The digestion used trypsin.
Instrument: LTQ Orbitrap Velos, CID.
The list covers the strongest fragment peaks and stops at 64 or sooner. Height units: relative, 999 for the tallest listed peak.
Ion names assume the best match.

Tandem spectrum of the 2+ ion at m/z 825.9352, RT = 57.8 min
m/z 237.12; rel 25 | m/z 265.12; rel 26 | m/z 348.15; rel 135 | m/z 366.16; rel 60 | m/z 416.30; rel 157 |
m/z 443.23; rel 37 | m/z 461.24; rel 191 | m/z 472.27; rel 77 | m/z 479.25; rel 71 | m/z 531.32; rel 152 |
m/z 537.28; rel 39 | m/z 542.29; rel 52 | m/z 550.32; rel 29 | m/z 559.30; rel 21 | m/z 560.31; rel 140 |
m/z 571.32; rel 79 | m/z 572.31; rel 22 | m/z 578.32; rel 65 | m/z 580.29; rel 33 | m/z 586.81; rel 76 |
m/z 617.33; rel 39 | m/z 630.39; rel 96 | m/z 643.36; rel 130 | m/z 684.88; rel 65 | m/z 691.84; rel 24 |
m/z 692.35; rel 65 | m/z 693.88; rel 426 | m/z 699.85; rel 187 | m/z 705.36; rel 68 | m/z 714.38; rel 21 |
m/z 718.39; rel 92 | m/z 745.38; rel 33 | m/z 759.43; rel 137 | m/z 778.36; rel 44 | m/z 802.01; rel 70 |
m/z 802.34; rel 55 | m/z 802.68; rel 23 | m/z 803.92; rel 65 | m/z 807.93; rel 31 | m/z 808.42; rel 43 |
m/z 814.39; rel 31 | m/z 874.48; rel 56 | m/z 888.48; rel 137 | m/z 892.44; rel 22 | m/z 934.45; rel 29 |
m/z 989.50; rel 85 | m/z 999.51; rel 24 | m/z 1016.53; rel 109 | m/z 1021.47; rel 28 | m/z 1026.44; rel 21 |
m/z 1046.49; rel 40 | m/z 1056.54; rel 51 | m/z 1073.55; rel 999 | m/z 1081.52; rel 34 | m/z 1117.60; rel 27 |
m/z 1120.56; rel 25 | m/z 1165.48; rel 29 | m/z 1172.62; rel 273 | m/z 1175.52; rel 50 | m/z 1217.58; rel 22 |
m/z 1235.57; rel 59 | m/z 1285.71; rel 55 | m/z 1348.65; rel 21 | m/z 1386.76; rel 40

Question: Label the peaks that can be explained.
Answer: 1073.55 [y9] | 693.88 [y12(2+)] | 1172.62 [y10] | 461.24 [b4-H2O] | 416.30 [y3] | 531.32 [y4] | 560.31 [b5-H2O] | 888.48 [y7] | 759.43 [y6] | 348.15 [b3-H2O] | 643.36 [y11(2+)] | 1016.53 [y8] | 630.39 [y5] | 586.81 [y10(2+)] | 479.25 [b4] | 578.32 [b5] | 684.88 [y12-H2O(2+)] | 366.16 [b3] | 1235.57 [b11] | 1285.71 [y11] | 1056.54 [y9-NH3] | 1386.76 [y12] | 537.28 [y9(2+)] | 617.33 [b6-H2O] | 745.38 [b7-H2O] | 550.32 [a5] | 1021.47 [b9] | 265.12 [b2] | 237.12 [a2] | 1120.56 [b10] | 999.51 [y8-NH3] | 892.44 [b8] | 1217.58 [b11-H2O] | 1348.65 [b12]

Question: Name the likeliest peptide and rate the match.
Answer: TYTLVGQEEVDLKR (confidence 0.99)

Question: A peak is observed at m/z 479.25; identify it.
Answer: For m/z 479.25, the assignment is b4: the first 4 residues (TYTL), charge 1+.

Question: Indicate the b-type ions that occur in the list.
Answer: b2, b3, b4, b5, b8, b9, b10, b11 and b12.